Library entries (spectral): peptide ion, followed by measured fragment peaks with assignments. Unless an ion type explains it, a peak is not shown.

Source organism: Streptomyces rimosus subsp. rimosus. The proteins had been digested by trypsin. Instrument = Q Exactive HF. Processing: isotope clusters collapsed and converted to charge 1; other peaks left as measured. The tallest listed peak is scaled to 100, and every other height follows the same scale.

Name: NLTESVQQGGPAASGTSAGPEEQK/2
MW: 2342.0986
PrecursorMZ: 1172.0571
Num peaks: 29
200.1393 12 a(2)
228.1344 20 b(2)
258.1453 4 y(2)-NH3
300.1183 8 int(TES-H2O)
311.1718 10 b(3)-H2O
318.1314 6 int(TES)
329.1837 6 b(3)
386.2032 9 y(3)-H2O
440.2138 9 b(4)-H2O
527.2463 8 b(5)-H2O
545.2596 11 b(5)
626.3138 22 b(6)-H2O
630.3128 36 y(5)
644.3273 4 b(6)
687.3310 61 y(6)
758.3718 16 y(7)
845.4055 18 y(8)
946.4459 7 y(9)
957.4607 4 b(9)
1003.4711 17 y(10)
1090.5063 37 y(11)
1161.5399 34 y(12)
1329.6400 50 y(14)
1386.6422 34 y(15)
1443.6768 100 y(16)
1554.7111 20 y(17)-NH3
1571.7362 19 y(17)
1682.7584 15 y(18)-NH3
1699.7820 21 y(18)
Match probability: 99%

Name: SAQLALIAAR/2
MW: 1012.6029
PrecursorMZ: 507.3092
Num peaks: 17
84.0454 10 immonium Q-NH3
86.0973 100 immonium L/I
101.0717 42 immonium Q
112.0871 3 immonium R-NH3
131.0821 16 a(2)
158.0928 5 y(1)-NH3
159.0767 16 b(2)
175.1197 39 y(1)
229.1304 4 y(2)-NH3
246.1572 4 y(2)
287.1371 10 b(3)
317.1953 8 y(3)
430.2783 11 y(4)
543.3638 16 y(5)
614.4011 35 y(6)
727.4838 26 y(7)
855.5389 5 y(8)
Match probability: 99%

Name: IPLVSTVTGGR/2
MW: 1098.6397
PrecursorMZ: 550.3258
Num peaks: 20
86.0972 93 immonium L/I
112.0875 5 immonium R-NH3
158.0925 5 y(1)-NH3
175.1194 23 y(1)
183.1498 71 a(2)
185.1655 10 int(LV-CO)
201.1222 4 int(TV)
211.1445 91 b(2)
213.1587 4 int(LV)
272.1343 4 y(3)-NH3
310.2130 19 int(PLV)
324.2284 14 b(3)
390.2090 9 y(4)
423.2929 4 b(4)
489.2796 10 y(5)
590.3244 19 y(6)
677.3583 100 y(7)
776.4272 91 y(8)
889.5124 53 y(9)
986.5648 57 y(10)
Match probability: 99%

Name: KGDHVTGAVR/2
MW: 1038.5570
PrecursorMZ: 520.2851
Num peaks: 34
72.0819 2 immonium V
84.0817 24 immonium K-NH3
101.1081 3 a(1)
110.0720 5 immonium H
158.0926 1 y(1)-NH3
168.1135 1 b(2)-H2O
175.1196 11 y(1)
186.1240 1 b(2)
209.1404 1 int(HV-CO)
237.1352 2 int(HV)
253.0939 3 int(DH)
257.1616 1 y(2)-NH3
283.1407 1 b(3)-H2O
284.1255 1 b(3)-NH3
301.1517 9 b(3)
310.1161 5 int(GDH)
352.1643 1 int(DHV)
402.2461 5 y(4)
409.1844 2 int(GDHV)
420.2014 2 b(4)-H2O
486.2718 1 y(5)-NH3
503.2961 33 y(5)
509.2858 4 a(5)
511.2841 6 p-H2O++
537.2792 6 b(5)
602.3634 20 y(6)
739.4218 30 y(7)
766.3870 2 b(8)
836.4417 2 y(8)-H2O
854.4517 8 y(8)
865.4559 2 b(9)
893.4641 4 y(9)-H2O
911.4733 25 y(9)
1039.5687 100 p
Match probability: 99%